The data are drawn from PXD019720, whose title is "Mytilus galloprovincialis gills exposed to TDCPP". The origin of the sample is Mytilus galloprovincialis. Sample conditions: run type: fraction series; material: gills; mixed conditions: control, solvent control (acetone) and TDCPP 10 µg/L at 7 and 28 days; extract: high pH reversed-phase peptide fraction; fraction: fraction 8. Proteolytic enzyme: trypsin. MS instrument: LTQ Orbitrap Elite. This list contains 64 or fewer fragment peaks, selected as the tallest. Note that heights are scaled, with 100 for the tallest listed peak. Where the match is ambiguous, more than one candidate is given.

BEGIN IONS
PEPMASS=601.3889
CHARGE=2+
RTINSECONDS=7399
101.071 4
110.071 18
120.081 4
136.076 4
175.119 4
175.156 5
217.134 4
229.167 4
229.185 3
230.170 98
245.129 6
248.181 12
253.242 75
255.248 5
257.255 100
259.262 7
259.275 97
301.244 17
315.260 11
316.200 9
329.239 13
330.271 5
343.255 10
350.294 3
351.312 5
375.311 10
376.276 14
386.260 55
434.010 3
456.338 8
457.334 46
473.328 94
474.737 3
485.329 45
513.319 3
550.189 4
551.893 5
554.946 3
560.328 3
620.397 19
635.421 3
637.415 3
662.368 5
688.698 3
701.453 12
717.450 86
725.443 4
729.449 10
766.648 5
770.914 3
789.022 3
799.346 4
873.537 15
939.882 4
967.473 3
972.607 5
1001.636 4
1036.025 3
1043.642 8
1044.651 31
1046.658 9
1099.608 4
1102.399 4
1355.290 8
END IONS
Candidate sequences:
* [TMT6plex]-VGVPFPK[TMT6plex], almost certain
Modified residues: a TMT 6/10/11-plex tag on the N-terminus and a TMT 6/10/11-plex tag on K7; Formula: C53[13C]8H98N10[15N]2O12; Precursor error: -0.3 ppm; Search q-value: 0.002; Neutral mass: 1200.763 Da; Order taken from the database: none
Annotated peaks:
immonium F	120.081
tag ion	230.170
a1+	301.244
b1+	329.239
y1+	376.276
b2+	386.260
a3+	457.334
y2+	473.328
b3+	485.329
y3+	620.397
a5+	701.453
y4+	717.450
b5+	729.449
y6+	873.537